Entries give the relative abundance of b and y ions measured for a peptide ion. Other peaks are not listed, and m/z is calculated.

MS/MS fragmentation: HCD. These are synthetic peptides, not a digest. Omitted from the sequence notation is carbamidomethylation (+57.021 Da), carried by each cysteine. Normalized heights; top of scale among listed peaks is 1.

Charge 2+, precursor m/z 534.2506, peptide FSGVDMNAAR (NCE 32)
677.304/1.00 <y6>
833.393/0.92 <y8>
920.425/0.55 <y9>
562.277/0.39 <y5>
235.108/0.30 <b2>
431.236/0.17 <y4>
292.129/0.14 <b3>
776.372/0.14 <y7>
175.119/0.08 <y1>
317.193/0.06 <y3>
246.156/0.04 <y2>
388.690/0.02 <y7^2+>
391.198/0.02 <b4>
460.716/0.02 <y9^2+>
506.225/0.02 <b5>

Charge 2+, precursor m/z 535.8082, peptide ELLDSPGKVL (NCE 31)
513.340/1.00 <y5>
243.134/0.61 <b2>
600.372/0.49 <y6>
715.398/0.42 <y7>
828.483/0.35 <y8>
132.102/0.30 <y1>
939.515/0.12 <b9>
359.265/0.10 <y3>
231.170/0.09 <y2>
416.287/0.07 <y4>
300.689/0.05 <y6^2+>

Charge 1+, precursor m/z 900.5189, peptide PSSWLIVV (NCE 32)
571.287/1.00 <b5>
458.203/0.62 <b4>
272.124/0.40 <b3>
684.372/0.40 <b6>
783.440/0.16 <b7>
185.092/0.08 <b2>

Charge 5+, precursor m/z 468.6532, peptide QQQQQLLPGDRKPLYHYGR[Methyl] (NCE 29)
491.597/1.00 <y12^3+>
736.891/0.26 <y12^2+>
529.291/0.13 <y13^3+>
257.124/0.09 <b2>
409.219/0.09 <y3>
546.278/0.08 <y4>
688.365/0.08 <y11^2+>
641.300/0.07 <b5>
273.643/0.06 <y4^2+>
385.183/0.05 <b3>
709.342/0.05 <y5>
513.242/0.04 <b4>
355.174/0.03 <y5^2+>
459.246/0.03 <y11^3+>
754.384/0.03 <b6>
246.156/0.02 <y2>
401.896/0.02 <y9^3+>
460.243/0.02 <y7^2+>
602.341/0.02 <y9^2+>
793.434/0.02 <y13^2+>
189.135/0.01 <y1>